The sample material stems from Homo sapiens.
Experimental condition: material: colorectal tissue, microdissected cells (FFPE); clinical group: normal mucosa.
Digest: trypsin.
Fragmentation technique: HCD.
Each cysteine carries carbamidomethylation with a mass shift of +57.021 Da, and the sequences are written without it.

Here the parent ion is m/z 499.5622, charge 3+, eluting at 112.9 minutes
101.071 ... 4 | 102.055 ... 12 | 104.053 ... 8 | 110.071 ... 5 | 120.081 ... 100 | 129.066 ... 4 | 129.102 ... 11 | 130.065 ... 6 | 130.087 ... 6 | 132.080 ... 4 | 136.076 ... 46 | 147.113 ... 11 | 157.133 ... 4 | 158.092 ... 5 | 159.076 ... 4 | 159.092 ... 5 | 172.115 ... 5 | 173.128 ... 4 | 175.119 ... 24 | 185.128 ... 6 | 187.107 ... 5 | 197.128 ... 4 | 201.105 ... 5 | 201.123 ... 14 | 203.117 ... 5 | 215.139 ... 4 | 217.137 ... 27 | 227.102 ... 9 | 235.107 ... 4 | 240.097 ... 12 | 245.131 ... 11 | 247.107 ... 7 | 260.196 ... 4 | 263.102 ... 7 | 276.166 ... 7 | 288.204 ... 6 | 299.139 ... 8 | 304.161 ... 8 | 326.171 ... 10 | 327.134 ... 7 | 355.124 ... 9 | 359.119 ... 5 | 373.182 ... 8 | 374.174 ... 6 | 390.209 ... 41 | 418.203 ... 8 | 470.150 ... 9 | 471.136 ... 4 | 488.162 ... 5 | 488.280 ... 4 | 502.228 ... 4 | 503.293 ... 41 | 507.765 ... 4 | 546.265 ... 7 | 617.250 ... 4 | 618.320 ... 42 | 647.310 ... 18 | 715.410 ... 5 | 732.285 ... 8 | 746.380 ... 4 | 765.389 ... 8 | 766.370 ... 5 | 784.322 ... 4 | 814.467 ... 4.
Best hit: MIEQDDFDINTR
Probability: 0.99
Monoisotopic mass: 1495.6613 Da
Error: +2.3 ppm
Share of listed intensity explained: 54%
Source protein: Bifunctional UDP-N-acetylglucosamine 2-epimerase/N-acetylmannosamine kinase (GNE, Q9Y223)
Protein positions: 60-71
Neutral mass: 1495.665 Da
Annotated peaks: 120.08 -> immonium F; 618.32 -> y5+; 503.29 -> y4+; 390.21 -> y3+; 217.14 -> a2+; 175.12 -> y1+; 102.06 -> immonium E; 245.13 -> b2+; 104.05 -> immonium M; 373.18 -> y3-NH3+; 732.29 -> b6+; 765.39 -> y6+; 276.17 -> y2+; 263.10 -> internal DF; 374.17 -> b3+; 359.12 -> internal QDD; 488.16 -> internal EQDD; 158.09 -> y1-NH3+; 502.23 -> b4+; 235.11 -> internal DF-CO; 101.07 -> immonium Q